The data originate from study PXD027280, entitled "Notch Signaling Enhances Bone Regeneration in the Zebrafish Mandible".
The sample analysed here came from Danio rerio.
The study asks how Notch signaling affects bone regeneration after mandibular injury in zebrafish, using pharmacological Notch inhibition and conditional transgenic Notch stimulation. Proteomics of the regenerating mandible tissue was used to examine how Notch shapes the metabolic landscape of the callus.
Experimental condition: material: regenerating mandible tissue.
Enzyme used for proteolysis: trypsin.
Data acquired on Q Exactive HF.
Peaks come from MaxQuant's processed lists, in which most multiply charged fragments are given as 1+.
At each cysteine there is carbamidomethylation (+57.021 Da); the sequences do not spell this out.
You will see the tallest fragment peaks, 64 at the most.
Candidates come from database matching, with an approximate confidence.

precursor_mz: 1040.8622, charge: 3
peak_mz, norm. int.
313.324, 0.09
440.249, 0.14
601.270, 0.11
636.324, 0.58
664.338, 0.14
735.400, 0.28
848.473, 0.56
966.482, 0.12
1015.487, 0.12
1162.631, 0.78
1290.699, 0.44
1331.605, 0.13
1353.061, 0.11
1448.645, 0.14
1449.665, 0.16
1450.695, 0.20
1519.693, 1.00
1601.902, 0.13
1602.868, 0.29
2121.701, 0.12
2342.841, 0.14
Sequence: GASFANDLYHSWVAPTLQSNLLVQFWR (fairly confident)
Chemical formula: C146H210N38O39
Precursor mass error: +1.0 ppm
Intensity explained: 72%
Backbone bonds with an ion: 7 of 26
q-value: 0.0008
Order not shown by the fragments: G1-V13, P15-L17, S19-L21, Q24-R27
Identified fragments: 440.249 PTLQ internal, 636.324 y4+, 735.400 y5+, 848.473 y6+, 1162.631 y9+, 1290.699 y10+, 1331.605 b12-H2O+, 1448.645 b13+, 1519.693 b14+, 1601.902 y13+